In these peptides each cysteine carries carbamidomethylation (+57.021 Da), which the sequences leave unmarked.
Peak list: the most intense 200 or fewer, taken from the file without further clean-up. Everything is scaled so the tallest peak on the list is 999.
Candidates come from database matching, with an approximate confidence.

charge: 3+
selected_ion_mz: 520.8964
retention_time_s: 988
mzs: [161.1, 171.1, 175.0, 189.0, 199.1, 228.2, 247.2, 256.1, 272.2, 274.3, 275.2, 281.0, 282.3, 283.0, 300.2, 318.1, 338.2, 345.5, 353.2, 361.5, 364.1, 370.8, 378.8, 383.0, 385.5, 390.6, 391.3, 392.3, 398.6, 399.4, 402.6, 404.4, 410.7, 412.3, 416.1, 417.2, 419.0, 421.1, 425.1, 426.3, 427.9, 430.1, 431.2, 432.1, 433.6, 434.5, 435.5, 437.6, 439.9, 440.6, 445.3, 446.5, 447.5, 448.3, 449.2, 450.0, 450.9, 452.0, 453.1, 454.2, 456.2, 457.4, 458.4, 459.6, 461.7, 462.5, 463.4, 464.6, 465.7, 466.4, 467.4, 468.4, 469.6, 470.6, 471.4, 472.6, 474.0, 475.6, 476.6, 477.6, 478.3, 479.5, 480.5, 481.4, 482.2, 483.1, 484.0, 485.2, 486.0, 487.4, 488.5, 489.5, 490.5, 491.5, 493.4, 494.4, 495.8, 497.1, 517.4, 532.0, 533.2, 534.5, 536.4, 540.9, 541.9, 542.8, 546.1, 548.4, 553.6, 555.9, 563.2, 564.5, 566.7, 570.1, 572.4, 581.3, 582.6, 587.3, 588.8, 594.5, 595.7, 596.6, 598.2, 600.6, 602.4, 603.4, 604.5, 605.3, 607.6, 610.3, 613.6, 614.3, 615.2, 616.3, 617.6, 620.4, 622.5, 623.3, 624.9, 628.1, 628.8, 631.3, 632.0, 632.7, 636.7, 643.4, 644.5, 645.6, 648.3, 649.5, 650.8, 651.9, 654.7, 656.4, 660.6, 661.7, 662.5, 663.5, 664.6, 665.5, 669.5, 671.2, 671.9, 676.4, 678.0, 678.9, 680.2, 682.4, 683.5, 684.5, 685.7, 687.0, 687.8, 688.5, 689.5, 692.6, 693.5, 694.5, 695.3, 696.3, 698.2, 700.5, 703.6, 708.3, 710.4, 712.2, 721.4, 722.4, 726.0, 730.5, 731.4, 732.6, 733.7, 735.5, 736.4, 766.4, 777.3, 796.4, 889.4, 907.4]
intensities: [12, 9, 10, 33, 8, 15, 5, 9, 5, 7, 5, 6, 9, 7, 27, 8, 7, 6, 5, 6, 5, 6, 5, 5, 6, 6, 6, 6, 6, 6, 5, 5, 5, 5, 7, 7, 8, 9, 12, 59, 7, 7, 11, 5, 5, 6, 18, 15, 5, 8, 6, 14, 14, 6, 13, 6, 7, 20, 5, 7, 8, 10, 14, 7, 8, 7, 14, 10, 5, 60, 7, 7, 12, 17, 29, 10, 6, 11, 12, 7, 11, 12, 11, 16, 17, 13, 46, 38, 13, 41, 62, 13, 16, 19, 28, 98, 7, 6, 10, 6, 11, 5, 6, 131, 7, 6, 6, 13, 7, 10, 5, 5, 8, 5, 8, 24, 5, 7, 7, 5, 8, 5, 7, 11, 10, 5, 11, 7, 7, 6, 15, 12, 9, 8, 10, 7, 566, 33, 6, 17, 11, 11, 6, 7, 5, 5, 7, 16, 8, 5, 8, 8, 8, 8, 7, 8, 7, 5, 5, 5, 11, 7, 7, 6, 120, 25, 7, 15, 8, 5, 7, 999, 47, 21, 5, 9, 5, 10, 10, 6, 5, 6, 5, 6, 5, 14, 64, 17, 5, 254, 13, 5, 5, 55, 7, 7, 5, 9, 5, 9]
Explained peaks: b2 189.0, b3-H2O 300.2, y6++ 426.3, y3 466.4, y3 M+1 467.4, y7++ 484.0, y11+++ 487.4, y8++ 540.9, y4 581.3, y9++ 622.5, y10-H2O++ 678.0, y10++ 687.0, y11-H2O++ 721.4, y11++ 730.5
Peptide matches:
- TSEYNDRNDQYR (very strong)
Modified residues: none
Calculated monoisotopic mass: 1559.6601 Da
Error: +4.7 ppm
Intensity explained: 56%
Bond coverage: 8 of 11
Precursor neutral mass: 1559.667 Da

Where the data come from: The sample under study is from Euglena gracilis. Sample details: strain: Z1; medium: Hutner's medium; material: flagellar fraction. Protein cleavage by trypsin. Spectra were acquired by CID fragmentation; the instrument was LTQ Orbitrap Velos. The fragment scans are low resolution (about ±0.5 m/z).